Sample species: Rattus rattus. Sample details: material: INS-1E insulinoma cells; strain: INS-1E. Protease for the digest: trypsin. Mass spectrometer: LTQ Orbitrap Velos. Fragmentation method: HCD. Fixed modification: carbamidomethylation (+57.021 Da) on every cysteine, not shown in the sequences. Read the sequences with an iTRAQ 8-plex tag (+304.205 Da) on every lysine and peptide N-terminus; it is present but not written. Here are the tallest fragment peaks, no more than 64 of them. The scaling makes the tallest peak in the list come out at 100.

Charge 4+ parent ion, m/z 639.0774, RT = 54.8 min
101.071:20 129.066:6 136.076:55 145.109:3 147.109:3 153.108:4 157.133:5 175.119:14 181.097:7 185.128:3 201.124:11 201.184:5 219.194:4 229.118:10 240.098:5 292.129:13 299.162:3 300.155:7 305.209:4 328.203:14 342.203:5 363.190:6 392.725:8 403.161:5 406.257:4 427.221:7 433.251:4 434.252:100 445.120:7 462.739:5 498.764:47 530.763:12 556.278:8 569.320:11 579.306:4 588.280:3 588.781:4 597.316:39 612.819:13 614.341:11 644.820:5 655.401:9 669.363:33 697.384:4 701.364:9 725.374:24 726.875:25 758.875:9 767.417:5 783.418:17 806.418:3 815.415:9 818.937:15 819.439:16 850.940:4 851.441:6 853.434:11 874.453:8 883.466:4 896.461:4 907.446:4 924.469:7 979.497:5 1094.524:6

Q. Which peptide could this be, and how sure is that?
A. EYQQALDILDM[Oxidation]EEPINRR [99%]

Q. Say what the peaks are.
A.
| m/z | ion |
|---|---|
| 101.071 | Q immonium |
| 136.076 | Y immonium |
| 157.133 | int AL-CO |
| 175.119 | y1 |
| 185.128 | int AL |
| 201.124 | int LD-CO |
| 229.118 | int LD |
| 292.129 | int YQ |
| 300.155 | int ALD |
| 305.209 | cleaved tag |
| 328.203 | y5^2+ |
| 342.203 | int LDI |
| 392.725 | y6^2+ |
| 406.257 | a1 |
| 434.252 | b1 |
| 498.764 | y8-CH4SO^2+ |
| 530.763 | y8^2+ |
| 556.278 | y9-CH4SO^2+ |
| 569.320 | a2 |
| 579.306 | b2-H2O |
| 588.280 | y9^2+ |
| 588.781 | y9^2+ iso1 |
| 597.316 | b2 |
| 612.819 | y10-CH4SO^2+ |
| 644.820 | y10^2+ |
| 655.401 | y5 |
| 669.363 | y11-CH4SO^2+ |
| 697.384 | a3 |
| 701.364 | y11^2+ |
| 725.374 | b3 |
| 726.875 | y12-CH4SO^2+ |
| 758.875 | y12^2+ |
| 767.417 | y6-NH3 |
| 783.418 | y13-CH4SO^2+ |
| 806.418 | y13-H2O^2+ |
| 815.415 | y13^2+ |
| 818.937 | y14-CH4SO^2+ |
| 819.439 | y14-CH4SO^2+ iso1 |
| 850.940 | y14^2+ |
| 851.441 | y14^2+ iso1 |
| 853.434 | b4 |
| 896.461 | y7-NH3 |
| 907.446 | b5-NH3 |
| 924.469 | b5 |

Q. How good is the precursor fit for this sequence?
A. theoretical_mz=639.0785; error=-1.7 ppm.

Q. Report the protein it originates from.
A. CDC16 cell division cycle 16 homolog (S. cerevisiae) (Cdc16, Q4V884, Rattus norvegicus), residues 85 to 102.

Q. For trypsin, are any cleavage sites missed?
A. 1 altogether: after R17.